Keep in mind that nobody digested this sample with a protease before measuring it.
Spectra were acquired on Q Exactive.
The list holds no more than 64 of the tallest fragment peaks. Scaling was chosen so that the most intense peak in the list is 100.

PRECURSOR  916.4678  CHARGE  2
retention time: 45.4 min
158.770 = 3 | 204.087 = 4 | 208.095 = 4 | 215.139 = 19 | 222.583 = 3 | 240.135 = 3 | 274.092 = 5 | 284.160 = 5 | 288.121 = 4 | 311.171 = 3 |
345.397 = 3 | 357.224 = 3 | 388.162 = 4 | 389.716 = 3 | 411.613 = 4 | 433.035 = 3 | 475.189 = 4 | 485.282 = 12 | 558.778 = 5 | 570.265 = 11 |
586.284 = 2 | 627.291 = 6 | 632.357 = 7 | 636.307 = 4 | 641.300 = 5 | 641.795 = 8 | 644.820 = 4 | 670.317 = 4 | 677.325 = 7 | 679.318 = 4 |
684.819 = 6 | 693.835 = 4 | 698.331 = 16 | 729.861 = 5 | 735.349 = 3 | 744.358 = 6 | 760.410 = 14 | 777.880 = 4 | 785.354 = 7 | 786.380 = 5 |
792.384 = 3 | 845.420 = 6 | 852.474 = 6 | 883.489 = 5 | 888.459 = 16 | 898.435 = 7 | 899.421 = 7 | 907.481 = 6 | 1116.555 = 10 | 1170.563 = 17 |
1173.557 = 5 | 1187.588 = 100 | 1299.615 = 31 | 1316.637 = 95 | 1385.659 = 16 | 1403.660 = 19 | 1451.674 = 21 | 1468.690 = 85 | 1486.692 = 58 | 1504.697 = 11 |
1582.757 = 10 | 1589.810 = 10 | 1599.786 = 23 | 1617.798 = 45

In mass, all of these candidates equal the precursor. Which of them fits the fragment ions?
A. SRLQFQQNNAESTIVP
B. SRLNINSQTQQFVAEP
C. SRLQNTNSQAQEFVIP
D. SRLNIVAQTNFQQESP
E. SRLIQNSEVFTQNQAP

SRLQFQQNNAESTIVP, listed as A.

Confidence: almost certain
Interpreted peaks:
215.139 → y2
357.224 → b3
485.282 → b4
632.357 → b5
760.410 → b6
888.459 → b7
1116.555 → b9
558.778 → b9²⁺
1187.588 → b10
1316.637 → b11
1403.660 → b12
1504.697 → b13
1617.798 → b14
1170.563 → b10-NH3
1299.615 → b11-NH3
1385.659 → b12-H2O
1486.692 → b13-H2O
744.358 → b13-NH3²⁺
1599.786 → b14-H2O
1589.810 → a14
288.121 → internal AES